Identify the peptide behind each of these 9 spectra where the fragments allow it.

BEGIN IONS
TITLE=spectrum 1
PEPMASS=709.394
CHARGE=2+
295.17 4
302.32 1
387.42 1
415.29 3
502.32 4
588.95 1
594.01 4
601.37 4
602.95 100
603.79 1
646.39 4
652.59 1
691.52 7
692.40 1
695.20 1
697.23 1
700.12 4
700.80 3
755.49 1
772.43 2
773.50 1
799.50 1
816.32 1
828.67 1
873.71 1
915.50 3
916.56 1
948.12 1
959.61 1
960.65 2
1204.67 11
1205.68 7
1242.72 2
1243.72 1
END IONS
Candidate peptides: no confident match

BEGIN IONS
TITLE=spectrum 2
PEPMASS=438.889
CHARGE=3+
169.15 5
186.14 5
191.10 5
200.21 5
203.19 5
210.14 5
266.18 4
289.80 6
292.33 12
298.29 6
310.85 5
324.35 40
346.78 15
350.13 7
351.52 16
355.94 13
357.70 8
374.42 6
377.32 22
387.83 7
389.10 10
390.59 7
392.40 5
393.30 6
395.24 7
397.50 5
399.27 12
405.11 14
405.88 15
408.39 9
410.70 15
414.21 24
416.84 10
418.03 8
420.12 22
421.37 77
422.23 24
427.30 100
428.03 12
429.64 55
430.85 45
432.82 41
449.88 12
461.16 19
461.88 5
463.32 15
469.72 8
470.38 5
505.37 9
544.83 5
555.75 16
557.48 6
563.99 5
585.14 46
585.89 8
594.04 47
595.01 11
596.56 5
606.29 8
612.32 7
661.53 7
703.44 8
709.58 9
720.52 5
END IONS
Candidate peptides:
  GANRPVNTQSDR | 0.80
Fragment ions: 298.29 b6^2 | 377.32 y3 | 399.27 b4 | 405.88 b8^2 | 410.70 y7^2 | 420.12 y11^3 | 432.82 p-H2O^3 | 469.72 b9^2 | 505.37 y4 | 594.04 y10^2 | 606.29 y5 | 720.52 y6

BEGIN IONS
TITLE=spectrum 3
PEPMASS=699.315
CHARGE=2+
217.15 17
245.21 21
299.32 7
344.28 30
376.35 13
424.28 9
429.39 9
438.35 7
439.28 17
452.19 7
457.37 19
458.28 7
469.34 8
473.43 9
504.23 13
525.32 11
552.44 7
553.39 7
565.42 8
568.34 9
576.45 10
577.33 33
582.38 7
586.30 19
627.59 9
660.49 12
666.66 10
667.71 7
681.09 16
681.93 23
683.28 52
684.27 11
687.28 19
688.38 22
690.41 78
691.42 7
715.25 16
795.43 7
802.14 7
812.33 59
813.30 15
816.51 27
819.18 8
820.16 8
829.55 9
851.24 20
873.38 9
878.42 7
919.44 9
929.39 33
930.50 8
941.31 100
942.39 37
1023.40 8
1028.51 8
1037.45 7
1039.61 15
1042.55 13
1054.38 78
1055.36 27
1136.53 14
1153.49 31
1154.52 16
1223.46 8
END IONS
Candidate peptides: unassigned

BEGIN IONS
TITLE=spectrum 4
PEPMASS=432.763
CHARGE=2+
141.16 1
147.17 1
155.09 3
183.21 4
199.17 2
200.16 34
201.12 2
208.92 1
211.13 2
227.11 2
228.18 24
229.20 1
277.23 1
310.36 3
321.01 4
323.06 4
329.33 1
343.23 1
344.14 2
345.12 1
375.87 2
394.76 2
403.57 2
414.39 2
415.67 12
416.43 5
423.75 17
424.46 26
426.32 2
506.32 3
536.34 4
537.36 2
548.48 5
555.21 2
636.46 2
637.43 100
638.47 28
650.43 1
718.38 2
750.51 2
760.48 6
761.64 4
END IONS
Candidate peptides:
  NITLLYK | 0.90
Fragment ions: 147.17 y1 | 200.16 a2 | 228.18 b2 | 375.87 y6^2 | 423.75 p-H2O^2 | 536.34 y4 | 637.43 y5 | 638.47 y5 isotope | 718.38 b6 | 750.51 y6

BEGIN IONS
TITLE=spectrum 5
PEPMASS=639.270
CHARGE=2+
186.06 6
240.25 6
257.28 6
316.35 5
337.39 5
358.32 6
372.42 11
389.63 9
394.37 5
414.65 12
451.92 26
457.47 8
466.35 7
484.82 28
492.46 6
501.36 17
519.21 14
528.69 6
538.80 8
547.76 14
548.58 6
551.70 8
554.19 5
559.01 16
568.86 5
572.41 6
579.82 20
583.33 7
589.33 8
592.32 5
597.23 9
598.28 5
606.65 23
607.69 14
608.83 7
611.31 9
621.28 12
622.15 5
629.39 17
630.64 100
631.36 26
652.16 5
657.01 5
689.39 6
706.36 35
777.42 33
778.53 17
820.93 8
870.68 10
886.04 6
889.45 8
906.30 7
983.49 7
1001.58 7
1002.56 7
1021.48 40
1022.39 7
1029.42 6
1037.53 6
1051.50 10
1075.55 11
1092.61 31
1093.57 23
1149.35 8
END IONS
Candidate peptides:
  NAADEANTDNSR | 0.85
Fragment ions: 186.06 b2 | 240.25 b3-NH3 | 257.28 b3 | 358.32 y3-H2O | 372.42 b4 | 501.36 b5 | 572.41 b6 | 592.32 y5 | 630.64 p-H2O^2 | 689.39 y6-NH3 | 706.36 y6 | 777.42 y7 | 778.53 y7 isotope | 889.45 y8-NH3 | 1021.48 y9 | 1022.39 y9 isotope | 1075.55 y10-NH3 or a11 | 1092.61 y10 | 1093.57 y10 isotope

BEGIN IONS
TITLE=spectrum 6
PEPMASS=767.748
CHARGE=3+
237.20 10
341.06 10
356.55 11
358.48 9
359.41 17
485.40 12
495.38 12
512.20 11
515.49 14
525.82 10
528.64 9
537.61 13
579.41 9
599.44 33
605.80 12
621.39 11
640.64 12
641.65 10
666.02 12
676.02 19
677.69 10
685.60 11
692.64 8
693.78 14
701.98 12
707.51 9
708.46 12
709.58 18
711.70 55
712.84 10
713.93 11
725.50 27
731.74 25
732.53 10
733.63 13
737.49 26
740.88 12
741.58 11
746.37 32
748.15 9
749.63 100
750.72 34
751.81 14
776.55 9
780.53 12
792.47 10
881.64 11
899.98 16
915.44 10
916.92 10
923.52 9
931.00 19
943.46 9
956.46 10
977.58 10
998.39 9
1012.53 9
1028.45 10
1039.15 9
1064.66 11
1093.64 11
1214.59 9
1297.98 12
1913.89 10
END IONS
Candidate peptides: no reliable match

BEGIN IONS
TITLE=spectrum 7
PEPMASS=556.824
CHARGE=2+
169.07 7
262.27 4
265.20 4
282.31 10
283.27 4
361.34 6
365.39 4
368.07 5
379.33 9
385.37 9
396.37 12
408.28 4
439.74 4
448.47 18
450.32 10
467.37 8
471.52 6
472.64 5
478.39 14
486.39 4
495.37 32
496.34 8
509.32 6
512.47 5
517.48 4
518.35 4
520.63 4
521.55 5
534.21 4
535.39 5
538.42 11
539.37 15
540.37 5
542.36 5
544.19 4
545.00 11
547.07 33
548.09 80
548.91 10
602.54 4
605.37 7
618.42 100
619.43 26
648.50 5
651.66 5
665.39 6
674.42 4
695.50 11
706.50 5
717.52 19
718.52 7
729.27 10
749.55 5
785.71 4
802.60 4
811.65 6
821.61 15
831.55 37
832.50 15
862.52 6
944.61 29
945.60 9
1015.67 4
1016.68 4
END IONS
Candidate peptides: no peptide assigned

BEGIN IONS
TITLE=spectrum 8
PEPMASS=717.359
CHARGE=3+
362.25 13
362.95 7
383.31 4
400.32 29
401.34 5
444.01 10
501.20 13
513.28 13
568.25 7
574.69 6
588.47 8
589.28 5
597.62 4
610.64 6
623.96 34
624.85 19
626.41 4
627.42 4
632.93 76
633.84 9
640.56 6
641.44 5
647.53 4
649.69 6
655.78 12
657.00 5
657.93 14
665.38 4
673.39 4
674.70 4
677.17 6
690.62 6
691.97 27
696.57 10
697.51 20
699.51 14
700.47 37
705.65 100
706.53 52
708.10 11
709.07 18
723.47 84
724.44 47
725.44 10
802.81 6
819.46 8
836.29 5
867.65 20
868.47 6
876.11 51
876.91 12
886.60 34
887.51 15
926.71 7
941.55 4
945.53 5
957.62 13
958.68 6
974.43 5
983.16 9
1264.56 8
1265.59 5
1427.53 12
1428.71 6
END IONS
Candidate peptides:
  EVIHEQDNNNAYPLLPQR | 0.90
Fragment ions: 362.25 y6^2 | 383.31 y3-NH3 | 400.32 y3 | 401.34 y3 isotope | 444.01 y7^2 | 513.28 y4 | 588.47 b10-H2O^2 | 623.96 b11-H2O^2 | 626.41 y5 | 632.93 b11^2 | 705.65 b12-H2O^2 or y6-H2O | 708.10 y12^2 | 723.47 y6 | 724.44 y6 isotope | 819.46 b14^2 | 876.11 b15^2 | 886.60 y7 | 887.51 y7 isotope | 957.62 y8 | 958.68 y8 isotope | 1264.56 b11 | 1265.59 b11 isotope | 1427.53 b12 | 1428.71 b12 isotope

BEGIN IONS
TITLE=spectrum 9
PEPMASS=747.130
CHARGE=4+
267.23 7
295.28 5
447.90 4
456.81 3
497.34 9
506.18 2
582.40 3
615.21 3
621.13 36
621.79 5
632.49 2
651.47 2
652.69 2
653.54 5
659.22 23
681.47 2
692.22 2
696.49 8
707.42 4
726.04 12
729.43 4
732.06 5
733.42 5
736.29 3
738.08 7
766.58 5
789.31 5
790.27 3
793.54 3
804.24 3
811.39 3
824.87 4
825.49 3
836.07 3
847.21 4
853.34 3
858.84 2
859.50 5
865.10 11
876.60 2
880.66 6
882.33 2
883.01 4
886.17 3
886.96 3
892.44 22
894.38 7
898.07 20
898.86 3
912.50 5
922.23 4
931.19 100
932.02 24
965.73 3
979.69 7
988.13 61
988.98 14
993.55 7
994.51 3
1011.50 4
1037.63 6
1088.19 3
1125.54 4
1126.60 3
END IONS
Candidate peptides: none found

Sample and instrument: Species in the dataset: Bathymodiolus thermophilus and Bathymodiolus azoricus. Digest: trypsin. MS2 resolution: low (0.5 m/z tolerance).